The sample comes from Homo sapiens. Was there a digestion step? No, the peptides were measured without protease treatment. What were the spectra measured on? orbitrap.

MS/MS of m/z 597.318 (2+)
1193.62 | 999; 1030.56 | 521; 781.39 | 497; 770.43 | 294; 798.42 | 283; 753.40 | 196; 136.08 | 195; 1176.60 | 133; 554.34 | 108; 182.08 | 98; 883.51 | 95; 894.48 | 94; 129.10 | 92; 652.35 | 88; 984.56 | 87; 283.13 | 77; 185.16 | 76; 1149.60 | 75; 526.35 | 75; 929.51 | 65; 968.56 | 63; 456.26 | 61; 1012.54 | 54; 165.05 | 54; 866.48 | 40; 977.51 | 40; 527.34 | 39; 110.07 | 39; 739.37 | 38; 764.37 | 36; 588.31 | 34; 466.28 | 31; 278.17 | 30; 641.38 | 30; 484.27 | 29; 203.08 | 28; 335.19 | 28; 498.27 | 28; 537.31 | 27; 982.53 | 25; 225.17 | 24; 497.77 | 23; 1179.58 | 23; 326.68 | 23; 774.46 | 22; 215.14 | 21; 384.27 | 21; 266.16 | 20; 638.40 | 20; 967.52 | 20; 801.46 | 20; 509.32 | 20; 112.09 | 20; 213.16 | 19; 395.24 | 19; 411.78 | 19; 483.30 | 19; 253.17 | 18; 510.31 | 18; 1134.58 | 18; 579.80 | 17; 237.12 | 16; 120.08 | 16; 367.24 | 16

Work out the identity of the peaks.
182.08 = y1, 283.13 = y2, 278.17 = b4²⁺, 335.19 = b5²⁺, 798.42 = b6, 456.26 = b7²⁺, 253.17 = b2-NH3, 652.35 = b5-NH3, 326.68 = b5-NH3²⁺, 781.39 = b6-NH3, 894.48 = b7-NH3, 497.77 = b8-H2O²⁺, 498.27 = b8-NH3²⁺, 770.43 = a6, 588.31 = parent-H2O²⁺, 1193.62 = parent, 112.09 = R-NH3 immonium, 136.08 = Y immonium

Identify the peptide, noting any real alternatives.
RLRENELTY
How sure: high

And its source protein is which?
CD59 glycoprotein (CD59, P13987), residues 78 to 86.

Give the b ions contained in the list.
b4, b5, b6 and b7.

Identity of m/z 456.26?
m/z: 456.26 | Ion: b7²⁺ | Description: the first 7 residues (RLRENEL), charge 2+